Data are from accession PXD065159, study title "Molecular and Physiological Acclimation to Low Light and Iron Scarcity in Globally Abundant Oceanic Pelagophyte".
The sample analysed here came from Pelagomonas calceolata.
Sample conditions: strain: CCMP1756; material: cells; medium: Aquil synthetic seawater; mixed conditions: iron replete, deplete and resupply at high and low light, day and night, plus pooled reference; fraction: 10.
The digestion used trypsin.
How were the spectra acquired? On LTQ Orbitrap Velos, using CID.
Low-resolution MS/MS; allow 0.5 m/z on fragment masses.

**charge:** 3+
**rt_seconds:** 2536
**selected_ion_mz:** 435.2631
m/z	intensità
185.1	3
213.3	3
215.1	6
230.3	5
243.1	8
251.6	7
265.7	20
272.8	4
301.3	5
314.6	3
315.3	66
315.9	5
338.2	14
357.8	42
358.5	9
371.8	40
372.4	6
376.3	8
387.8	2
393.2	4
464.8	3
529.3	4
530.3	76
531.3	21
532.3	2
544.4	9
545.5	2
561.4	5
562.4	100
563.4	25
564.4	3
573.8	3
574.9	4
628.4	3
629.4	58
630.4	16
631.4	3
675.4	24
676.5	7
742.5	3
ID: (tmt)-YHVIEGK(tmt) 0.95
Modifications: a TMT 6/10/11-plex tag on the N-terminus and a TMT 6/10/11-plex tag on K7
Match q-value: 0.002
Precursor neutral mass: 1302.767 Da
Order not shown by the fragments: E5-G6
Ions assigned: {"b2++": 265.7, "b3++": 315.3, "y4++": 338.2, "b4++": 371.8, "y1": 376.3, "y5++": 387.8, "b1": 393.2, "b6++": 464.8, "b2": 530.3, "b2 isotope": 531.3, "y3-H2O": 544.4, "y3-H2O isotope": 545.5, "y3": 562.4, "y3 isotope": 563.4, "b3": 629.4, "b3 isotope": 630.4, "y4": 675.4, "y4 isotope": 676.5, "b4": 742.5}